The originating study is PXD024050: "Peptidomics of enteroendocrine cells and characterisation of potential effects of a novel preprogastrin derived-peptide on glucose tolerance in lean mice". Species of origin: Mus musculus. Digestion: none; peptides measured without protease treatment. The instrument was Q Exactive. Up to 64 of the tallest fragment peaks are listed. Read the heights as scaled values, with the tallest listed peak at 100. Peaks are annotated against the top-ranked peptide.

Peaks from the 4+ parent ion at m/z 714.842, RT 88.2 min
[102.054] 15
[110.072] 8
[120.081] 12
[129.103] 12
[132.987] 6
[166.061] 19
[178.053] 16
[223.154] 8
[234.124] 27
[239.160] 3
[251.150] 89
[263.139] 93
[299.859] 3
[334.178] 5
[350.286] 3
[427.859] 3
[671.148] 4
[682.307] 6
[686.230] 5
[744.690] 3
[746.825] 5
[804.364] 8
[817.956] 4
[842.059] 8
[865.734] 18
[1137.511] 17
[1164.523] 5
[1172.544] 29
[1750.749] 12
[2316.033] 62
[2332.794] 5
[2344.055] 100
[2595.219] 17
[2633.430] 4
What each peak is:
263.139: y2
251.150: b2
102.054: imm. E
1750.749: b15
120.081: imm. F
110.072: imm. H
223.154: a2
682.307: b12^2
334.178: y3
746.825: b13^2
Best candidate: LHPEDRGQAEETEEELEIRFNAPF, high, 90%
Molecular formula: C124H186N34O44; Theoretical neutral mass: 2855.3362 Da; Bond coverage: 6 of 23; From protein: Appetite-regulating hormone (Ghrl, Q9EQX0); Protein positions: 57-80; Taxon: Mus musculus; Measured neutral mass: 2855.339 Da; Order taken from the database: L1-H2, P3-T12, L16-N21, P23-F24